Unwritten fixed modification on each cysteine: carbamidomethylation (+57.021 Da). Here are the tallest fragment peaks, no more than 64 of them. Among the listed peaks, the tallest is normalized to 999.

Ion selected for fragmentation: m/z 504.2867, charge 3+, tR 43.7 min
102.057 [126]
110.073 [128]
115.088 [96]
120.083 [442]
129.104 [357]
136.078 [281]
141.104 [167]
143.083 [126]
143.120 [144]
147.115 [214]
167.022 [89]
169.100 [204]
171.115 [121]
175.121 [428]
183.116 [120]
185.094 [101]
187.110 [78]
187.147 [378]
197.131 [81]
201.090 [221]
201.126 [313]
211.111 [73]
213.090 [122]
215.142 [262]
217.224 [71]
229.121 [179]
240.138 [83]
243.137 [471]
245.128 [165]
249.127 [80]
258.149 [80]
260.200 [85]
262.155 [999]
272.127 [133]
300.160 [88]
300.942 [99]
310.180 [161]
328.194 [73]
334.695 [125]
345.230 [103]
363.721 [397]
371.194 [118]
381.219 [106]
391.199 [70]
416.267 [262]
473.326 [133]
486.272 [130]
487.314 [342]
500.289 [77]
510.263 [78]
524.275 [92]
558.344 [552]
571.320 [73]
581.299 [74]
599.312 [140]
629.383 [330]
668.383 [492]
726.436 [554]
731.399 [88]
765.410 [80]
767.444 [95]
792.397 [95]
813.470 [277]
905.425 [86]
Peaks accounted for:
* 175.12 = y1 +R
* 345.23 = y3 +AV
* 416.27 = y4 +A
* 558.34 = y6 +AA
* 629.38 = y7 +A
* 726.44 = y8 +P
* 363.72 = y8++
* 813.47 = y9 +S
* 229.12 = b2 +EV
* 328.19 = b3 +V
* 599.31 = b6 +AEA
* 211.11 = b2-H2O
* 310.18 = b3-H2O
* 381.22 = b4-H2O
* 510.26 = b5-H2O
* 581.30 = b6-H2O
* 102.06 = a1
* 201.13 = a2
* 571.32 = a6
* 240.14 = PAA internal
* 258.15 = AVS internal
* 272.13 = AEA internal
* 300.16 = VAE internal
Candidates: {"EVVAEAVSPAAAAAVR": "99%"}
Mods: none
Monoisotopic mass: 1509.8151 Da
Precursor mass error: +15.3 ppm
Intensity explained: 38%
Backbone bonds with an ion: 10 of 15
From protein: Triosephosphate isomerase (tpiA, A0A1D2K0X9)
Location: 192-207
Organism: Brochothrix thermosphacta
Residues the ladder does not order: E1-V2, A4-A6, A14-V15

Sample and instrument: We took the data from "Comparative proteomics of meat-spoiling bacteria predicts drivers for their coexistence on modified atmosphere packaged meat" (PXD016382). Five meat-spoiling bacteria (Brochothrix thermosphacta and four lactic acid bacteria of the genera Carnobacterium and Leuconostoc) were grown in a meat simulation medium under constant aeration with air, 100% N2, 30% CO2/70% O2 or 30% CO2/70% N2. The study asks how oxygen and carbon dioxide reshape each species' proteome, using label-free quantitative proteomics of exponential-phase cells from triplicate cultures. Recorded for this sample: material: bacterial cells; medium: meat simulation medium; time: exponential growth phase. Proteins were proteolysed with trypsin. Run on Q Exactive HF-X, fragmented with HCD.